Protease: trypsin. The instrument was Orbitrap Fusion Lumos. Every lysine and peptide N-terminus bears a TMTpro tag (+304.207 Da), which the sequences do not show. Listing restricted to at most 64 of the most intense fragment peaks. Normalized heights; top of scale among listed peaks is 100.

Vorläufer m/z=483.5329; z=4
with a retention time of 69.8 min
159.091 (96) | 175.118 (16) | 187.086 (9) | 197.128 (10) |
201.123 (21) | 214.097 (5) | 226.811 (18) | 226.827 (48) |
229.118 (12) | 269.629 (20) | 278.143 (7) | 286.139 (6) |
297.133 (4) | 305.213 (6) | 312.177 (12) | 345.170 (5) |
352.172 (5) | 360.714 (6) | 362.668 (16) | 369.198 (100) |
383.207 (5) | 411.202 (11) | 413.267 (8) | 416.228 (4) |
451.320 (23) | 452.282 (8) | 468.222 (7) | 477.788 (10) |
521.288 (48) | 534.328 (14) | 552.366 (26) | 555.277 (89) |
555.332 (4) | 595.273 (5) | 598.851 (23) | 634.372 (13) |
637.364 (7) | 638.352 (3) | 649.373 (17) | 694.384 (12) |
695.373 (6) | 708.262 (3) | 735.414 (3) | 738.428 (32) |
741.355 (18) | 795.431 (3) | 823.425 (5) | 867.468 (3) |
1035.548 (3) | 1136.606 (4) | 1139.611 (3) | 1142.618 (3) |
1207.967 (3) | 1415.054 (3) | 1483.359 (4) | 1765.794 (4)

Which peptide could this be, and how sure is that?
1) TDITELEAFRK, 99%

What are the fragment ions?
451.32: y1 | 413.27: y4^2 | 477.79: y5^2 | 534.33: y6^2 | 598.85: y7^2 | 649.37: y8^2 | 521.29: b2 | 634.37: b3 | 735.41: b4 | 305.21: intact tag

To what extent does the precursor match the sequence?
The calculated m/z comes out at 483.5328, for an error of +0.2 ppm.

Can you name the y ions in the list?
y1, y4, y5, y6, y7 and y8.